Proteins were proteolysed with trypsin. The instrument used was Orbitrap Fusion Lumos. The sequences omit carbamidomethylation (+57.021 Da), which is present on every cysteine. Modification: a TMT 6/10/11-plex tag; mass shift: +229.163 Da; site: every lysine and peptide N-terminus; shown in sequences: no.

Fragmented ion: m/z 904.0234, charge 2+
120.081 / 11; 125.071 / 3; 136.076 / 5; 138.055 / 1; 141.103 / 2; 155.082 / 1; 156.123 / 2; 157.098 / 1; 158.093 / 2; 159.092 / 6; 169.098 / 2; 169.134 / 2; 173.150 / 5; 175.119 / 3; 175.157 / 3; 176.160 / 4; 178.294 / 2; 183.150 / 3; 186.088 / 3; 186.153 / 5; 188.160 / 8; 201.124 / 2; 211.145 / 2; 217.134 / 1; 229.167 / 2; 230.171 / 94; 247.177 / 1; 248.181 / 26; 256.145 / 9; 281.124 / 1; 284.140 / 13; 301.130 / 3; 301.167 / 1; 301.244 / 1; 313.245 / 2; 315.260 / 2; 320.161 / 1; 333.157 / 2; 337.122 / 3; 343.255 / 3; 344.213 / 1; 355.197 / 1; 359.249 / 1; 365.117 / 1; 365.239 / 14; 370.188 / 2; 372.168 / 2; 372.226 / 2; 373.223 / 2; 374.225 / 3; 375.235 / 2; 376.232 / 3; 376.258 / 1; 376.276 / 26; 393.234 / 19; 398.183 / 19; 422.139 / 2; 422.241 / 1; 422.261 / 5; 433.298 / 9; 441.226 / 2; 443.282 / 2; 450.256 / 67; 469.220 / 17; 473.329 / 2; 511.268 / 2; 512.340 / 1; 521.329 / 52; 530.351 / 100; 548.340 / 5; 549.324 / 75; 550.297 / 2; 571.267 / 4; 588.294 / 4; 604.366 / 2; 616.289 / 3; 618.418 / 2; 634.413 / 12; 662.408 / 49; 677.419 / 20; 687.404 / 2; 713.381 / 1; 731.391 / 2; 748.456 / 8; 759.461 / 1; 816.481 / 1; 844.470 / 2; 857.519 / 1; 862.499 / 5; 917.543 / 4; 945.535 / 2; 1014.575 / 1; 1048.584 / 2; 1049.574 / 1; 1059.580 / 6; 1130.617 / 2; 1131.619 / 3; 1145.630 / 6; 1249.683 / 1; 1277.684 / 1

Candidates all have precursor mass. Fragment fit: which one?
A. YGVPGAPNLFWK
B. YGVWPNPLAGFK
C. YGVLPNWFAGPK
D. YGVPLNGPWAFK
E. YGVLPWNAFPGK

The answer is E.

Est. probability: 0.99
Labelled peaks: 120.081 -> immonium F; 136.076 -> immonium Y; 155.082 -> int. PG; 157.098 -> int. GV; 158.093 -> int. NA-CO; 159.092 -> immonium W; 183.150 -> int. LP-CO; 186.088 -> int. NA; 211.145 -> int. LP; 230.171 -> tag ion; 256.145 -> int. PW-CO; 284.140 -> int. PW; 301.130 -> int. WN; 333.157 -> int. NAF; 359.249 -> y1-NH3; 365.239 -> a1; 372.168 -> int. WNA; 376.276 -> y1; 393.234 -> b1; 398.183 -> int. PWN; 422.261 -> a2; 433.298 -> y2; 450.256 -> b2; 469.220 -> int. PWNA; 511.268 -> int. LPWN; 512.340 -> y3-H2O; 521.329 -> a3; 530.351 -> y3; 549.324 -> b3; 616.289 -> int. PWNAF; 634.413 -> a4; 662.408 -> b4; 677.419 -> y4; 748.456 -> y5; 759.461 -> b5; 862.499 -> y6; 917.543 -> a6; 945.535 -> b6; 1048.584 -> y7; 1059.580 -> b7; 1130.617 -> b8; 1145.630 -> y8; 1277.684 -> b9